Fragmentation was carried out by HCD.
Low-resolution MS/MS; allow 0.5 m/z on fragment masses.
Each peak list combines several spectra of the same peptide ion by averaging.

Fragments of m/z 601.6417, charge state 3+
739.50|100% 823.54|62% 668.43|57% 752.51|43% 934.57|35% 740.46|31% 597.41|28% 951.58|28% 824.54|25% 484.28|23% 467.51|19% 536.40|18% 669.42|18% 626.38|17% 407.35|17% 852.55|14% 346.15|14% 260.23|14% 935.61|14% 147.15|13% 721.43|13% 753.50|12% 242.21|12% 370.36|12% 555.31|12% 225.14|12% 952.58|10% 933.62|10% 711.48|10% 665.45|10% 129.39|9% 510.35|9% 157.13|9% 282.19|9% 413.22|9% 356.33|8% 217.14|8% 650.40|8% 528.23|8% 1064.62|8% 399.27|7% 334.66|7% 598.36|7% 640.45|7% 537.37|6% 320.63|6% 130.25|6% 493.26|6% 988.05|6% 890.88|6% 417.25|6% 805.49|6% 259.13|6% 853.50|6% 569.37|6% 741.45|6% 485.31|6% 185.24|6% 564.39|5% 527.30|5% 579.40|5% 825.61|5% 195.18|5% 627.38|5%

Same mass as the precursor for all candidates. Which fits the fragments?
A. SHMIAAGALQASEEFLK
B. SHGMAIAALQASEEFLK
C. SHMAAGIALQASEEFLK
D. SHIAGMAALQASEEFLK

(B)
Matching the b and y ions to the spectrum gives 18 for A, 22 for B, 19 for C and 19 for D.

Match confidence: confident
Ion assignments: 147.15 (y1), 260.23 (y2), 407.35 (y3), 536.40 (y4), 665.45 (y5), 752.51 (y6), 823.54 (y7), 951.58 (y8), 1064.62 (y9), 225.14 (b2), 282.19 (b3), 413.22 (b4), 484.28 (b5), 597.41 (b6), 668.43 (b7), 739.50 (b8), 370.36 (b8++), 852.55 (b9), 805.49 (y7-H2O), 934.57 (y8-NH3), 467.51 (y8-H2O++), 579.40 (b6-H2O), 650.40 (b7-H2O), 721.43 (b8-H2O), 640.45 (a7), 485.31 (b5 13C), 537.37 (y4 13C), 598.36 (b6 13C), 669.42 (b7 13C), 740.46 (b8 13C), 753.50 (y6 13C), 824.54 (y7 13C), 853.50 (b9 13C), 935.61 (y8-NH3 13C), 952.58 (y8 13C)